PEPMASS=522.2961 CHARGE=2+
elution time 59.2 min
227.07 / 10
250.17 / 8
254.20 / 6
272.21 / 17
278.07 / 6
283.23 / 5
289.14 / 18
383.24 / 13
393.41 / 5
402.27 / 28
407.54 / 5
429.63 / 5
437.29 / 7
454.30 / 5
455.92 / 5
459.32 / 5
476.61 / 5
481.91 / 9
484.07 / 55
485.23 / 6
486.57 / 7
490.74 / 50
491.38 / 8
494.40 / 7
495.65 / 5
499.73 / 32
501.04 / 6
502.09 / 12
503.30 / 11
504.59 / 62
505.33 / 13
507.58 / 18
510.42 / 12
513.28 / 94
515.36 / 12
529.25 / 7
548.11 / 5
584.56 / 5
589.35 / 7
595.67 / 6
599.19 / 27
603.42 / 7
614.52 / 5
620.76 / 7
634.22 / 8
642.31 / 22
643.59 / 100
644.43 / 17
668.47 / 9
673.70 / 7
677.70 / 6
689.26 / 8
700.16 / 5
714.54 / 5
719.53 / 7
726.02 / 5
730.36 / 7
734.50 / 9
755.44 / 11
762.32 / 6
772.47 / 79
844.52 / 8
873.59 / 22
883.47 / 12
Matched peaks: 254.20: b2-H2O, 272.21: b2, 289.14: y2, 383.24: b3-H2O, 402.27: y3, 437.29: y7²⁺, 513.28: parent-H2O²⁺, 515.36: y4, 529.25: b4, 642.31: b5, 643.59: y5, 644.43: y5 M+1, 755.44: b6, 772.47: y6, 873.59: y7
Top hit: [Carbamidomethyl]-LTEQILNR [low, 60%]; or [Carbamidomethyl]-ITEQILNR [very low, 25%]; or other [very low, 15%]
Neutral mass: 1042.578 Da

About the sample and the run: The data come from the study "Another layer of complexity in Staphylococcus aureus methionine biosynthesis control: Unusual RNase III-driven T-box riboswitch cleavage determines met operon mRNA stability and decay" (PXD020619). Sample species: Staphylococcus aureus subsp. aureus str. Newman. Digestion of the proteins employed trypsin. The technique used to fragment the peptides was CID. Fragment masses are of low resolution, good to about 0.5 m/z.